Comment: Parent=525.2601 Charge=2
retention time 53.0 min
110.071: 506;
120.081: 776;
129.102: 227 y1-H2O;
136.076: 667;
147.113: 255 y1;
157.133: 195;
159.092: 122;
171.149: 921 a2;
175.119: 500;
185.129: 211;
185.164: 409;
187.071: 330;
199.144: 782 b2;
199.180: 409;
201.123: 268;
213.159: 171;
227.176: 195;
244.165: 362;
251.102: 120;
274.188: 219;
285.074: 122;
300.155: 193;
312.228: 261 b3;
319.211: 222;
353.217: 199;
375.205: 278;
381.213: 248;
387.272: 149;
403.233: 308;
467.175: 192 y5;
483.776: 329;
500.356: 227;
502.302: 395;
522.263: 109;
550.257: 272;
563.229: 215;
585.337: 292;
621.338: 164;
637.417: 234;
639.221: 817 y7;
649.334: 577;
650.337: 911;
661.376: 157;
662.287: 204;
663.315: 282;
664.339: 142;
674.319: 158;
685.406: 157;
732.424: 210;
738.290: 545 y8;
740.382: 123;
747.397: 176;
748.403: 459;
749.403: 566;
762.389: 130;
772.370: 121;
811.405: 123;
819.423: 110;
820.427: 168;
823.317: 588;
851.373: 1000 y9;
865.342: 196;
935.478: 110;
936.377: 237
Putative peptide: VVLVGDGGC[Methylthio]GK
Confidence: very high
Modifications: methylthio (MMTS) blocking on C9; Molecular formula: C43H76N12O14S2; Precursor error: +1.1 ppm; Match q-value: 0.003; Observed mass: 1048.506 Da; Residues whose order the peaks leave open: G5-D6, G7-G10

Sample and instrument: The sample was taken from Rattus norvegicus. Sample details: strain: BXH6 recombinant inbred; material: liver; genotype: wild type. The digesting enzyme was trypsin. Mass spectrometer Orbitrap Exploris 480, fragmentation HCD.